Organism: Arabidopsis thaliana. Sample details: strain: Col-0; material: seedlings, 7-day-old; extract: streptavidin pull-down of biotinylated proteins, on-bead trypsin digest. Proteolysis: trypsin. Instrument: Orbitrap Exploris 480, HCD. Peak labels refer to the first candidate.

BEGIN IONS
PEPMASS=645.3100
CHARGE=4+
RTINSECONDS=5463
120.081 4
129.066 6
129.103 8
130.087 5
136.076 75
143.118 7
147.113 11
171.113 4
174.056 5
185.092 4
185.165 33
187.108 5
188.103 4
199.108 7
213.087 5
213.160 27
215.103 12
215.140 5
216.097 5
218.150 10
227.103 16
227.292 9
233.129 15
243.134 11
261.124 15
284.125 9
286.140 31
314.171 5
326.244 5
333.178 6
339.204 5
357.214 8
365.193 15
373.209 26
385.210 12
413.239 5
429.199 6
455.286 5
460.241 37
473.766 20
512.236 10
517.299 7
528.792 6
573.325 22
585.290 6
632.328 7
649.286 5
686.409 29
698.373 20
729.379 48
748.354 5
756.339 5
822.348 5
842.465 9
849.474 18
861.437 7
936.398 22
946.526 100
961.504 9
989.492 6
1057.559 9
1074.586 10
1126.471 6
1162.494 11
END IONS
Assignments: 147.11 is y1 +K | 218.15 is y2 +A | 333.18 is y3 +D | 517.30 is y5 +AL | 632.33 is y6 +D | 729.38 is y7 +P | 365.19 is y7²⁺ | 842.47 is y8 +L | 215.10 is b2 +VD | 286.14 is b3 +A | 385.21 is b4 +V | 129.10 is y1-H2O | 130.09 is y1-NH3 | 187.11 is a2 | 357.21 is a4 | 284.13 is int PDA | 512.24 is int PDALD
ID: VDAVW[+3.9949]PGWGHASENPELPDALDAK
Confidence: 20%
Runners-up: VDAVWPGW[+3.9949]GHASENPELPDALDAK - 20%; something unlisted - 60%
Measured neutral mass: 2577.211 Da